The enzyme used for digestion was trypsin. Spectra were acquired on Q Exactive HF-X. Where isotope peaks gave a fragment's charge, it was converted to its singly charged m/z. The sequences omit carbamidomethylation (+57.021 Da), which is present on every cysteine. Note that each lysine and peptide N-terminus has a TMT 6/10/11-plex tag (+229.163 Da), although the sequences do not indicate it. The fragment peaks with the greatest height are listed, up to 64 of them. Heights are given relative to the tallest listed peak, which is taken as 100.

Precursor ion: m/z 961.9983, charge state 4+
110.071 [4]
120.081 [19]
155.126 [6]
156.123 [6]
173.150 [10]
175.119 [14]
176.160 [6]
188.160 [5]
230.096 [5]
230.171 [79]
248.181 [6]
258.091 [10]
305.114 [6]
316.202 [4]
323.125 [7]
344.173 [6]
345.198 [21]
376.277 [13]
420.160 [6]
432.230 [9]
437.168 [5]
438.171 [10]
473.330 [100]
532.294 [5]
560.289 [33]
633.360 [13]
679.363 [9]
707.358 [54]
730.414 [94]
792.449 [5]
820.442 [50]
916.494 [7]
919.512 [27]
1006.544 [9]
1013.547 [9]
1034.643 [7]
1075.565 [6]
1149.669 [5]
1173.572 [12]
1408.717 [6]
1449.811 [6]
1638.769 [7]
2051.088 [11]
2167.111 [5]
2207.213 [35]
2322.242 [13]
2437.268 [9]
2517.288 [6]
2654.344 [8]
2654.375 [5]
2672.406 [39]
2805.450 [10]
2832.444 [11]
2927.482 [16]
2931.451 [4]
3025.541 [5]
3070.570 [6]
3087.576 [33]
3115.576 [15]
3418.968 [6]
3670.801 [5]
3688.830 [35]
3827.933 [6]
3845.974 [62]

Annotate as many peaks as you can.
376.277  y1 +K
473.330  y2 +P
633.360  y3 +C
730.414  y4 +P
916.494  y5 +W
1013.547  y6 +P
1173.572  y7 +C
2207.213  y12
2322.242  y13 +D
2437.268  y14 +D
3025.541  y20
345.198  b1 +D
432.230  b2 +S
560.289  b3 +Q
707.358  b4 +F
820.442  b5 +L
919.512  b6 +V
1006.544  b7 +S
1408.717  b11
1638.769  b13 +DD
2672.406  b18
2832.444  b19 +C
3115.576  b21 +PW
1075.565  b8-H2O
532.294  a3
679.363  a4
792.449  a5
3087.576  a21
230.096  int(CP-CO)
258.091  int(CP)
120.081  imm. F
230.171  whole tag

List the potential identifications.
DSQFLVSSVTDDDFGKKDCPWPCPK 99%

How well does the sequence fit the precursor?
The m/z calculates to 961.9979, so the error is +0.5 ppm.

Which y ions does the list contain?
y1, y2, y3, y4, y5, y6, y7, y12, y13, y14 and y20.

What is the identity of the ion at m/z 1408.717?
Peak m/z 1408.717 -> b11: the first 11 residues (DSQFLVSSVTD), charge 1+.

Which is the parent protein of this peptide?
NF-X1-type zinc finger protein NFXL1 (NFXL1, Q6ZNB6), residues 194 to 218.